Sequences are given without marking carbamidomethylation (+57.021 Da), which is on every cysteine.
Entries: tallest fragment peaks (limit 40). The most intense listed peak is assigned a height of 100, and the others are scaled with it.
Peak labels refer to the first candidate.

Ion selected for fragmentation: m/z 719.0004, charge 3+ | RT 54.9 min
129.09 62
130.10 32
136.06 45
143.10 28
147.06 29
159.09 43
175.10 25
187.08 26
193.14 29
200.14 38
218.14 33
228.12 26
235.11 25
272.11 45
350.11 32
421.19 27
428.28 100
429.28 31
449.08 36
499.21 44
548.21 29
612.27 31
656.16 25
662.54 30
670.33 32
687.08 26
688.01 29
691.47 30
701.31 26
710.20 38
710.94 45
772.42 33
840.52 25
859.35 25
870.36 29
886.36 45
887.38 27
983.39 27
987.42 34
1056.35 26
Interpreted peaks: 147.06 y1, 218.14 y2, 428.28 y4, 499.21 y5, 612.27 y6, 772.42 y7, 886.36 y8, 987.42 y9, 235.11 b2, 350.11 b3, 449.08 b4, 548.21 b5, 129.09 y1-H2O, 200.14 y2-H2O, 421.19 a4, 429.28 y4 iso1, 887.38 y8 iso1
Sequences that fit:
* SM(+15.99)DVVSNASCTTNCLAPIAK [secure]
Modified residues: oxidation on M2
Precursor error: +1.8 ppm
Intensity explained: 48%
Backbone bonds with an ion: 12 of 19
Observed mass: 2153.979 Da

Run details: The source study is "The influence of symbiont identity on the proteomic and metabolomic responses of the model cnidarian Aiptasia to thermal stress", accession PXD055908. Organism(s): Exaiptasia diaphana. The sample was digested using trypsin. These are HCD spectra acquired on Orbitrap Fusion Lumos. The fragment scans are low resolution (about ±0.5 m/z).